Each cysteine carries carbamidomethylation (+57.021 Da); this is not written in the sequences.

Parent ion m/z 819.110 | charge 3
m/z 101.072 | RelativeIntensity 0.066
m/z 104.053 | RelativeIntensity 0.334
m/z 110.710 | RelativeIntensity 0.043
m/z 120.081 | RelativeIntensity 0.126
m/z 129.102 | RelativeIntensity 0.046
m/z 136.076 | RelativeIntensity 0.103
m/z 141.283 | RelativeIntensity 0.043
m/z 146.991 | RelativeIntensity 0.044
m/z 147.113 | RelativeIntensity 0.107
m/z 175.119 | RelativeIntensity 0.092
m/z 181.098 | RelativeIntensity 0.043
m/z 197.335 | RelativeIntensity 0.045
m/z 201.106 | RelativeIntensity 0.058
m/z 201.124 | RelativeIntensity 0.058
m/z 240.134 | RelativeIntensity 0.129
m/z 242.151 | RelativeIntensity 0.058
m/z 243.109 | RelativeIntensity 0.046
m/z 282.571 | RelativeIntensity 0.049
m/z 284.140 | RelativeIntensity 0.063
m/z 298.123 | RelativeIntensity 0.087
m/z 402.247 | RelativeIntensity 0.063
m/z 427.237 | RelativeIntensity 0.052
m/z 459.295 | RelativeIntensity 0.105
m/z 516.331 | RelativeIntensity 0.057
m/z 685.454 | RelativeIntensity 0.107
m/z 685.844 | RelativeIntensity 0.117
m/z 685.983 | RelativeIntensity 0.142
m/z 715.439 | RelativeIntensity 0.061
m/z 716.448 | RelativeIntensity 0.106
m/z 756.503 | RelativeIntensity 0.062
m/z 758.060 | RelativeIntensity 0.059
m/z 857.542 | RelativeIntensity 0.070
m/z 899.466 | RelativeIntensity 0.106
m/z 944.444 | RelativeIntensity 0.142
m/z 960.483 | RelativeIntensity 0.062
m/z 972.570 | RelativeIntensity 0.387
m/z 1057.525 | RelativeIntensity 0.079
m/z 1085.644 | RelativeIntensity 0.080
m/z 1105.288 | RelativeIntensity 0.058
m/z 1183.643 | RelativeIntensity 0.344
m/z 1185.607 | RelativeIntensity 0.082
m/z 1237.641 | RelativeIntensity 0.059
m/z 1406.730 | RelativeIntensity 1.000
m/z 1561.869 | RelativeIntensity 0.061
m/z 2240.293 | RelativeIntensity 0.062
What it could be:
1. GTVSDERAQLQNAIDTALIQAIK - 90%
Modified residues: none; Elemental formula: C104H179N31O37; Calculated monoisotopic mass: 2454.3078 Da; Bond coverage: 10 of 22; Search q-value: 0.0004; Source protein: 60S ribosomal protein L6, putative (Tb10.26.0560, Q389K1); Position in protein: 141-163; Taxon: Trypanosoma brucei; Observed mass: 2454.308 Da; Residues whose order the peaks leave open: G1-Q9, N12-A13, Q20-I22
Marked peaks: y1 at 147.113 | y4 at 459.295 | y6 at 685.454 | y7 at 756.503 | y8 at 857.542 | y9 at 972.570 | y10 at 1085.644 | b9 at 944.444 | b10 at 1057.525 | b11 at 1185.607 | b13^2 at 685.844 | y1-H2O at 129.102 | b3-H2O at 240.134 | imm(Q) at 101.072

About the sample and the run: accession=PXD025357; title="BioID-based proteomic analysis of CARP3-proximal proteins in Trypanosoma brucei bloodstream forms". Sample organism: Trypanosoma brucei. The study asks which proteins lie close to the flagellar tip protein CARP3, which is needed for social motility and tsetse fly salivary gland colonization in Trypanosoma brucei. Experimental condition: material: cells; time: bloodstream form. The protein sample was treated with trypsin for digestion. Tandem mass spectra were obtained on Q Exactive. Peaks come from MaxQuant's processed lists, in which most multiply charged fragments are given as 1+.